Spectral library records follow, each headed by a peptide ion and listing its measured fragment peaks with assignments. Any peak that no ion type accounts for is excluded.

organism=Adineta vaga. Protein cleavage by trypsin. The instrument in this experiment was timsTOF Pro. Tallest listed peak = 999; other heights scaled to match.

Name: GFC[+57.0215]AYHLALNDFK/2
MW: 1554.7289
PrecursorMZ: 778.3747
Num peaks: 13
365.130 337 b3
436.171 185 b4
479.263 271 y8^2
523.251 187 y4
560.795 309 y9^2
565.750 182 b10-NH3^2
596.323 271 y10^2
599.233 299 b5
676.323 306 y11^2
707.378 336 y6
820.459 220 y7
920.406 756 b8
957.516 999 y8
Probability: 0.99

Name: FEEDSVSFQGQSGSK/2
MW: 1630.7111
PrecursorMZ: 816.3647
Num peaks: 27
249.124 206 a2
277.118 339 b2
378.198 93 y4
406.164 214 b3
431.181 50 int(EDSV)
488.247 38 y5-H2O
563.280 455 y6
590.208 194 b5-H2O
605.277 42 y12-NH3^2
605.781 43 y12-NH3^2 M+1
608.221 245 b5
669.798 68 y13-NH3^2
670.305 103 y13-NH3^2 M+1
674.309 110 y7-NH3
678.311 466 y13^2
689.277 193 b6-H2O
691.338 416 y7
707.292 251 b6
776.313 87 b7-H2O
794.323 98 b7
807.360 249 precursor-H2O^2
838.403 351 y8
925.437 999 y9
1024.509 334 y10
1111.537 182 y11
1226.565 311 y12
1355.603 167 y13
Probability: 0.99

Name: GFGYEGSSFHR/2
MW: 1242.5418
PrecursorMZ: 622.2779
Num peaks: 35
205.098 21 b2
221.094 20 int(GY)
262.119 137 b3
265.118 26 int(YE-CO)
293.114 30 int(YE)
312.179 61 y2
345.671 16 y6^2
350.138 36 int(GYE)
397.189 114 a4
401.188 51 y7-H2O^2
410.193 40 y7^2
425.184 23 b4
459.249 66 y3
491.726 59 y8^2
511.231 23 y9-H2O^2
520.236 111 y9^2
526.232 40 a5
529.252 17 y4-NH3
536.216 18 b5-H2O
546.281 141 y4
554.229 16 b5
593.770 33 y10^2
613.275 23 precursor-H2O^2
616.290 15 y5-NH3
633.314 172 y5
672.324 40 y6-H2O
673.307 60 y6-NH3
690.337 999 y6
801.367 114 y7-H2O
819.379 961 y7
965.419 15 y8-NH3
982.442 163 y8
1021.451 35 y9-H2O
1022.439 49 y9-NH3
1039.464 572 y9
Probability: 0.99

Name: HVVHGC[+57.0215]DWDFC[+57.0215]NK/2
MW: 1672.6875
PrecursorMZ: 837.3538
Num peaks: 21
209.138 621 a2
237.135 412 b2
275.084 475 int(C[+57.0215]N)
318.194 252 b3-H2O
336.204 690 b3
404.163 179 y3-NH3
421.186 635 y3
470.144 257 int(HGC[+57.0215]D)
473.261 603 b4
553.726 181 b9^2
568.254 878 y4
683.279 222 y5
768.826 415 y12^2
805.343 619 b7
828.348 199 precursor-H2O^2
828.838 719 precursor-NH3^2
869.358 610 y6
1106.452 653 b9
1144.420 296 y8
1201.442 999 y9
1338.501 566 y10
Probability: 0.99